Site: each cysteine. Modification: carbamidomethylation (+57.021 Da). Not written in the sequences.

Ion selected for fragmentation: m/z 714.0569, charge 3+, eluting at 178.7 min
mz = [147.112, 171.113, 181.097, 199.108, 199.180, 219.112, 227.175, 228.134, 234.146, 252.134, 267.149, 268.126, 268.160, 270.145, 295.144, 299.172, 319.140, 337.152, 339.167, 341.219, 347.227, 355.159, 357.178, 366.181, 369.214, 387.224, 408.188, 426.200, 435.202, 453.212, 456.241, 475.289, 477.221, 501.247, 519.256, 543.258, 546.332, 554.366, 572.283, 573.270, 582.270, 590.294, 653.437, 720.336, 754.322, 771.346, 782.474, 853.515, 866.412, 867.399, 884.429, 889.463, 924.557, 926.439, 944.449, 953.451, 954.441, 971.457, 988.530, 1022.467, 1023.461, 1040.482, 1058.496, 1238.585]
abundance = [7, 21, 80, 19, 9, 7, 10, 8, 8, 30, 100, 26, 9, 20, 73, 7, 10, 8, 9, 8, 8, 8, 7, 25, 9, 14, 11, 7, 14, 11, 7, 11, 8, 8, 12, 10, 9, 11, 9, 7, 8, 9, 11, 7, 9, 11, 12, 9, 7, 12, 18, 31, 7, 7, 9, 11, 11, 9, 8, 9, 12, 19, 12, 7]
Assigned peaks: y1 147.11; y2 234.15; y3 347.23; y5 475.29; y6 546.33; y9 889.46; y10 988.53; b6 554.37; b7 653.44; b8 782.47; b9 853.52; b10 924.56
Peptide candidates:
- KVAAALVEAANNVDDLAGALSK (prob. 90%)
Mods: none
Elemental formula: C92H158N26O32
Theoretical neutral mass: 2139.1535 Da
Share of listed intensity explained: 14%
Backbone bonds with an ion: 12 of 21
Precursor neutral mass: 2139.149 Da
Residues whose order the peaks leave open: K1-L6, D14-L16, G18-A19

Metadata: organism=Taeniopygia guttata. Experimental condition: run type: fraction series; extract: RIPA buffer protein extract, SDS-PAGE in-gel tryptic digest. Digestion protease: trypsin. Note that the data were acquired on Q Exactive with HCD fragmentation.